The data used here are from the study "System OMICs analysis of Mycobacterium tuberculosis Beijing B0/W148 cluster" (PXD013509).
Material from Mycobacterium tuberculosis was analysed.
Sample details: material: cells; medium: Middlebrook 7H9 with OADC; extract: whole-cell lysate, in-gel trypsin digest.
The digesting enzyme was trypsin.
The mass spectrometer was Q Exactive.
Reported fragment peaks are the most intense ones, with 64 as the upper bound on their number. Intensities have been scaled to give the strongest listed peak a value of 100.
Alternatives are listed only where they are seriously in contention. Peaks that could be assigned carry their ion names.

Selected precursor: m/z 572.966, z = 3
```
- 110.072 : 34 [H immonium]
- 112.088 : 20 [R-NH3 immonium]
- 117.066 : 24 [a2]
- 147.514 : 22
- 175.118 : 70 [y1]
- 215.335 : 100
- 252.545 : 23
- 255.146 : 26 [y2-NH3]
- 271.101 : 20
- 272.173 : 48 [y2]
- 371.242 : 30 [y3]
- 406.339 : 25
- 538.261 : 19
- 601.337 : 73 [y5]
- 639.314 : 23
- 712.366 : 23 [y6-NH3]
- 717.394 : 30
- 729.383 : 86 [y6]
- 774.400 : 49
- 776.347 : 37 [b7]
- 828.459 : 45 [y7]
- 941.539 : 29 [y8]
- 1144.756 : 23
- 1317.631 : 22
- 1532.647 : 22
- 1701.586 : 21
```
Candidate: GSTQHQHLVQTEVPR (0.99)
Intensity explained: 58%
Protein: Putative isocitrate lyase subunit B (aceAb, O07717)
Taxon: Mycobacterium tuberculosis
Neutral mass: 1715.876 Da